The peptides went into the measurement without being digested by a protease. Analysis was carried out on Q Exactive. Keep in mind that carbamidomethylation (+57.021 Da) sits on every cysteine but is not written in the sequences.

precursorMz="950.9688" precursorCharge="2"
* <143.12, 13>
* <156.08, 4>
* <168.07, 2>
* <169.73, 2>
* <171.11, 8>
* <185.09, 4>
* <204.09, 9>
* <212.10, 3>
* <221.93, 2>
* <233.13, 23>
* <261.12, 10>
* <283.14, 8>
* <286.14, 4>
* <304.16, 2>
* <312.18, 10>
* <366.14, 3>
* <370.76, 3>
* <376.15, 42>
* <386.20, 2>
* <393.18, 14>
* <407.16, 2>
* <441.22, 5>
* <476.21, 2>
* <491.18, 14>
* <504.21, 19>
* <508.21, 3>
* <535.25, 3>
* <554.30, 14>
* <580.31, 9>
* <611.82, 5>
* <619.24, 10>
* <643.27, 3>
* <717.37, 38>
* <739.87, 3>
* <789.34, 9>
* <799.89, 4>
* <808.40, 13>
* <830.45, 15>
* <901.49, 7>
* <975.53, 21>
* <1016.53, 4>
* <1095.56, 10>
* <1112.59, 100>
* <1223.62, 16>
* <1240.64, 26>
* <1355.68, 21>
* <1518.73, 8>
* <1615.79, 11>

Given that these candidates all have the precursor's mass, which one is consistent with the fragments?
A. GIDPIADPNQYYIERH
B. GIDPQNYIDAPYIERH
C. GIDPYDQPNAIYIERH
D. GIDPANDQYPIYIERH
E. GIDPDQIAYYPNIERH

Option: C; peptide: GIDPYDQPNAIYIERH. Number of matched b and y ions: 10 for A, 10 for B, 16 for C, 11 for D and 9 for E.

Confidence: near certain, 99%
Assignments: 156.08 -> y1+ | 312.18 -> y2+ | 441.22 -> y3+ | 554.30 -> y4+ | 717.37 -> y5+ | 830.45 -> y6+ | 901.49 -> y7+ | 1112.59 -> y9+ | 1240.64 -> y10+ | 1355.68 -> y11+ | 1518.73 -> y12+ | 1615.79 -> y13+ | 808.40 -> y13++ | 171.11 -> b2+ | 286.14 -> b3+ | 789.34 -> b7+ | 1095.56 -> y9-NH3+ | 1223.62 -> y10-NH3+ | 611.82 -> y10-H2O++ | 799.89 -> y13-NH3++ | 643.27 -> b6-H2O+ | 143.12 -> a2+ | 212.10 -> internal PN | 233.13 -> internal PY-CO | 261.12 -> internal PY | 283.14 -> internal PNA | 376.15 -> internal DPY | 407.16 -> internal YDQ | 491.18 -> internal DPYD | 504.21 -> internal PYDQ